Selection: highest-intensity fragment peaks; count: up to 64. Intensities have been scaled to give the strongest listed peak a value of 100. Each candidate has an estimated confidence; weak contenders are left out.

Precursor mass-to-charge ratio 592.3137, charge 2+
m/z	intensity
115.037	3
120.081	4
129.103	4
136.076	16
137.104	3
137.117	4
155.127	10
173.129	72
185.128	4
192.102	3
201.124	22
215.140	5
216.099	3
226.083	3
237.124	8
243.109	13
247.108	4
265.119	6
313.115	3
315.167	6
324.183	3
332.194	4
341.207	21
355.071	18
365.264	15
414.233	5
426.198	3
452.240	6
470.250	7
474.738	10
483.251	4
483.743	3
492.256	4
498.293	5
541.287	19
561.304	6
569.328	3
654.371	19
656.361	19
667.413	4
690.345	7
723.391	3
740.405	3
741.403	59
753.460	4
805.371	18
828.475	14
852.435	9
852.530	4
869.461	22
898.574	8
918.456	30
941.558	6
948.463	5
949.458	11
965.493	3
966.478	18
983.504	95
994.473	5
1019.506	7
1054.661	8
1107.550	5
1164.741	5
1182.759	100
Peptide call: SLNQSLAEWK(+8.01) (confidence 0.99)
Mods: a heavy SILAC label on K10
Precursor mass error: +0.3 ppm
Cleavages seen: 8 of 9
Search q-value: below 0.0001
Precursor neutral mass: 1182.613 Da
Annotated peaks: {"y1-H2O": 137.117, "y1": 155.127, "a2": 173.129, "int LA": 185.128, "b2": 201.124, "int QS": 216.099, "int NQ": 243.109, "b3": 315.167, "y2-NH3": 324.183, "y2": 341.207, "b4-NH3": 426.198, "y3-H2O": 452.240, "y3": 470.250, "y8-H2O 2+": 483.251, "y8-NH3 2+": 483.743, "y8 2+": 492.256, "y4": 541.287, "y5": 654.371, "y6-H2O": 723.391, "y6": 741.403, "y7-NH3": 852.435, "y7": 869.461, "y8-H2O": 965.493, "y8-NH3": 966.478, "y8": 983.504}

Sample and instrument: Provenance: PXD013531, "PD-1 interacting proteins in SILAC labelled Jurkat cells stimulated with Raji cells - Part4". Derived from Homo sapiens. Conditions of this sample: strain: Jurkat T cells with heavy-labelled Raji B cells; material: PD-1-OST affinity-purified complexes from cell lysate; extract: Strep-Tactin affinity purification. Peptides were produced with trypsin as the protease. Tandem mass spectra were obtained on Orbitrap Fusion Lumos. The software merged each recognised isotope cluster into one peak at charge 1.